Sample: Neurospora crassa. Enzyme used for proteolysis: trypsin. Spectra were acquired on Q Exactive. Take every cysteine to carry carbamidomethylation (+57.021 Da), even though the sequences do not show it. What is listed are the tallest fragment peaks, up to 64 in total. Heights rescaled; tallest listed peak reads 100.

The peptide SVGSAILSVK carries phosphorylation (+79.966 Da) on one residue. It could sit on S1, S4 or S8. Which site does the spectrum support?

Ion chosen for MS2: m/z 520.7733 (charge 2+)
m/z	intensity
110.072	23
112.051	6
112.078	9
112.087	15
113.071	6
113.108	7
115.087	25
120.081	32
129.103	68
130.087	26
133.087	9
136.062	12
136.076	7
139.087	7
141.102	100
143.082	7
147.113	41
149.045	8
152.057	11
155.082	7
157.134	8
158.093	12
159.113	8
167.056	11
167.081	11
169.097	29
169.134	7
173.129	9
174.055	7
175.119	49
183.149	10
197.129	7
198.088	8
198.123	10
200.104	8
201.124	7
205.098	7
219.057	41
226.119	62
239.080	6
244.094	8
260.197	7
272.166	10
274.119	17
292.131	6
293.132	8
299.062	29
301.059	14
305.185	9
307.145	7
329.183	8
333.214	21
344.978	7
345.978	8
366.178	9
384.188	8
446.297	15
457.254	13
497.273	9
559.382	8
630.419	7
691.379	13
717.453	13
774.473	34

Evidence: y7 at 717.453 and y8 at 774.473. Fits S1. Does not fit S4. There is a fit between y3 at 333.214, y4 at 446.297 and y8 at 774.473 and S1, and none between y3 at 333.214, y4 at 446.297 and y8 at 774.473 and S8. The location is S1: S[Phospho]VGSAILSVK.

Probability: 99%
Fragment assignments: 147.113: y1, 333.214: y3, 446.297: y4, 559.382: y5, 630.419: y6, 717.453: y7, 774.473: y8, 129.103: y1-18, 130.087: y1-17, 169.097: b2-98, 226.119: b3-98, 384.188: b5-98, 497.273: b6-98, 239.080: a2, 329.183: internal GSAI